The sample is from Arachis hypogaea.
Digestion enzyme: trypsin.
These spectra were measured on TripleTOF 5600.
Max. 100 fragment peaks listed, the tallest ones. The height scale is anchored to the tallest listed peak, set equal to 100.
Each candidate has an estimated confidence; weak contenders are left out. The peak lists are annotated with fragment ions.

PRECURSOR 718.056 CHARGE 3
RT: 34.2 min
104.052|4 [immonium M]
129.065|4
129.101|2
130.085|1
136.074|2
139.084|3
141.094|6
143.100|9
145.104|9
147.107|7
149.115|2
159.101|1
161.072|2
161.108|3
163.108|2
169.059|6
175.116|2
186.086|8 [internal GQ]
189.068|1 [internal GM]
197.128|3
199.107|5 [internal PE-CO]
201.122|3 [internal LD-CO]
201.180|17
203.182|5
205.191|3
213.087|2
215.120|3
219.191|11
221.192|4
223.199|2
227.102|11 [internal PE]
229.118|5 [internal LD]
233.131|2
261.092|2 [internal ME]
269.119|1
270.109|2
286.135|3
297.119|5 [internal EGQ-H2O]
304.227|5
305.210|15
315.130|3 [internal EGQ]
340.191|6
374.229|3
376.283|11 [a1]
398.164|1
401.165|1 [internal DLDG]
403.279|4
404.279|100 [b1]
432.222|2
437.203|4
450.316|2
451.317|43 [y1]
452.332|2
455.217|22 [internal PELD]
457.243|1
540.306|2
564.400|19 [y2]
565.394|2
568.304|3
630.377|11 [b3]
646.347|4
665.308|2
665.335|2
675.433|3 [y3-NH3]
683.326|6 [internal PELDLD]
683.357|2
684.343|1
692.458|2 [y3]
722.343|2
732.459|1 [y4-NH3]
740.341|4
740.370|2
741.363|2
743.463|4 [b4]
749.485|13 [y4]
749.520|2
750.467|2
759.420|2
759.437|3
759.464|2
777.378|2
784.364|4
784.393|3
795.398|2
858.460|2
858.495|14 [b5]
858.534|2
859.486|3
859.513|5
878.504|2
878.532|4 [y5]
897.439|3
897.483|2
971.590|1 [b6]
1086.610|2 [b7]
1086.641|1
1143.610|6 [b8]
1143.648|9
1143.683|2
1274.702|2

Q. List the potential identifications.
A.
* [+304.2054]-VPELDLDGMEGQIK[+304.2054], probability 99%

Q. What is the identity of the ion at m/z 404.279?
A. Peak m/z 404.279 -> b1: the first residue (V), charge 1+.

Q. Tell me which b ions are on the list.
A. b1, b3, b4, b5, b6, b7 and b8.